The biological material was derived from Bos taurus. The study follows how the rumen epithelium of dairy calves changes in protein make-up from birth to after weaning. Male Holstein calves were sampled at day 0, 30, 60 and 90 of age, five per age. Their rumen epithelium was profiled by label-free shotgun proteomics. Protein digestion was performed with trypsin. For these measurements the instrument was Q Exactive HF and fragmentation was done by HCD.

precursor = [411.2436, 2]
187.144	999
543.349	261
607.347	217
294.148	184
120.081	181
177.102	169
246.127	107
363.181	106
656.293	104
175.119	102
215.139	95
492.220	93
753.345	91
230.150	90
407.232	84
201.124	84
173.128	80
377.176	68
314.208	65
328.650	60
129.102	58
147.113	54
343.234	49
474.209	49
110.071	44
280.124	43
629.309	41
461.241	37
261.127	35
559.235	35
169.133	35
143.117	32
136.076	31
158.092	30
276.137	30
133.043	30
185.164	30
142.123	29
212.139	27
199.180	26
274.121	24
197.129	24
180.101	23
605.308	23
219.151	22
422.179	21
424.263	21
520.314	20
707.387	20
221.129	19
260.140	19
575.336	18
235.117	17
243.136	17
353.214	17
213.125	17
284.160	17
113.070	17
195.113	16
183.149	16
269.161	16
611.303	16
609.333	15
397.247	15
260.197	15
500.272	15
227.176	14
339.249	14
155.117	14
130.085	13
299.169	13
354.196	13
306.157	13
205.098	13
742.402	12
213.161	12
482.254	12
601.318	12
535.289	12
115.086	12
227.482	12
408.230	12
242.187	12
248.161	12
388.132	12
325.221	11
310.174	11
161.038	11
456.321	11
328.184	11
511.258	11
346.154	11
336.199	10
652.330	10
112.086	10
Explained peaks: 147.11 (y1), 294.15 (y2), 407.23 (y3), 520.31 (y4), 607.35 (y5), 215.14 (b2), 129.10 (y1-18), 130.09 (y1-17), 230.15 (y2-64), 276.14 (y2-18), 343.23 (y3-64), 456.32 (y4-64), 543.35 (y5-64), 197.13 (b2-18), 284.16 (b3-18), 397.25 (b4-18), 187.14 (a2), 314.21 (int ISL), 461.24 (int SLIM(+15.99))
Plausible peptides:
  TISLIM(+15.99)K (confident)
Modifications: oxidation on M6 | Formula: C36H68N8O11S | Intensity explained: 48% | Precursor neutral mass: 820.473 Da | Residues whose order the peaks leave open: T1-I2